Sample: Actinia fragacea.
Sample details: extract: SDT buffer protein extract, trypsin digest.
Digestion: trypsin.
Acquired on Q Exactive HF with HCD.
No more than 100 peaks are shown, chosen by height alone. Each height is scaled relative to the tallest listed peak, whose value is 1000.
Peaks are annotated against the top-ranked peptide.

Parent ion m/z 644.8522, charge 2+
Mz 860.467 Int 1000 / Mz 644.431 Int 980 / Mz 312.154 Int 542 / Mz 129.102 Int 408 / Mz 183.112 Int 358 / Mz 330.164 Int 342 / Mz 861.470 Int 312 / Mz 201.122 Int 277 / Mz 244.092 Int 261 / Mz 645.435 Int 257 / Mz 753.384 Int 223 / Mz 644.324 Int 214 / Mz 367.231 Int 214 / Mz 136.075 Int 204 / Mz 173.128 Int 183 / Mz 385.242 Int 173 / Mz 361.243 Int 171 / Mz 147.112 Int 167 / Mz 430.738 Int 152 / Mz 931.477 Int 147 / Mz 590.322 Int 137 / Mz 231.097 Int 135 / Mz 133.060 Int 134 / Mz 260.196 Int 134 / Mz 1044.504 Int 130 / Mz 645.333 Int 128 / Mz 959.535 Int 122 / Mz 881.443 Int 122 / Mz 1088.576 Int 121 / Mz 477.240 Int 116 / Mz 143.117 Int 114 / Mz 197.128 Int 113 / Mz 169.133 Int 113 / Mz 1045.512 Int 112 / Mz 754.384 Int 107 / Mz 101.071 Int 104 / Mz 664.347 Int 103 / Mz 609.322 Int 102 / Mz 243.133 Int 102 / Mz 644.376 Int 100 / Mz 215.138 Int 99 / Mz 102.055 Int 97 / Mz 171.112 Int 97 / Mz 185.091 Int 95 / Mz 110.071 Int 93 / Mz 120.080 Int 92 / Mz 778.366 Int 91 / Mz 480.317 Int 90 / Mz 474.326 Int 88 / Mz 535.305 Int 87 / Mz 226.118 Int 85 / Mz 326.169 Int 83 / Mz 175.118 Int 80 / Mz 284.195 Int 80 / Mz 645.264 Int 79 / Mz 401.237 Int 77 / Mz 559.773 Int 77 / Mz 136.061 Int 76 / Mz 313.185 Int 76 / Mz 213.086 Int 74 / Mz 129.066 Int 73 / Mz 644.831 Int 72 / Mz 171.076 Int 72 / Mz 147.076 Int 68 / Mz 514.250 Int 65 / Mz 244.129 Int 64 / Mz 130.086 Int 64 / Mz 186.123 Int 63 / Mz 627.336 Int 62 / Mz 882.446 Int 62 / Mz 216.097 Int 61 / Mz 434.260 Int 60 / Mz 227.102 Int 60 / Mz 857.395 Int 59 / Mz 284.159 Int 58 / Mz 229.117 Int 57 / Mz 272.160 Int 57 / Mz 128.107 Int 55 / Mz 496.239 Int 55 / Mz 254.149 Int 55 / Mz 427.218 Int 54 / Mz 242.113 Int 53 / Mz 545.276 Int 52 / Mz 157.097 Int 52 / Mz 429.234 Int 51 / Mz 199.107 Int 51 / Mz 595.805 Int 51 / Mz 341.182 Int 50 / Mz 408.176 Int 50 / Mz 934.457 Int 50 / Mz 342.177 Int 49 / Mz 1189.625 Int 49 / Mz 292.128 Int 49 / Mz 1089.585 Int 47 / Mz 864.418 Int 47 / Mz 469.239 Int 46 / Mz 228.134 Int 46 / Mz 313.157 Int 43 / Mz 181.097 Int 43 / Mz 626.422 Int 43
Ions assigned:
imm E 102.055
y1-H2O 129.102
y1-NH3 130.086
y1 147.112
a2 173.128
b2-H2O 183.112
b2 201.122
b3-H2O 312.154
b3-H2O iso1 313.157
int EVP 326.169
b3 330.164
a4 401.237
int TEVP 427.218
b4 429.234
y8++ 430.738
y4 434.260
int PVETS 514.250
y5 535.305
int PVETSI 627.336
y6 664.347
y8 860.467
y8 iso1 861.470
y9 959.535
y10 1088.576
y10 iso1 1089.585
y11 1189.625
Suggested sequence: VTEVPVETSISK - 99%
PTMs: none
Elemental formula: C56H97N13O21
Matched intensity: 38%
Bonds covered: 8 of 11
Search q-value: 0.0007
Residues the ladder does not order: P5-V6, S9-S11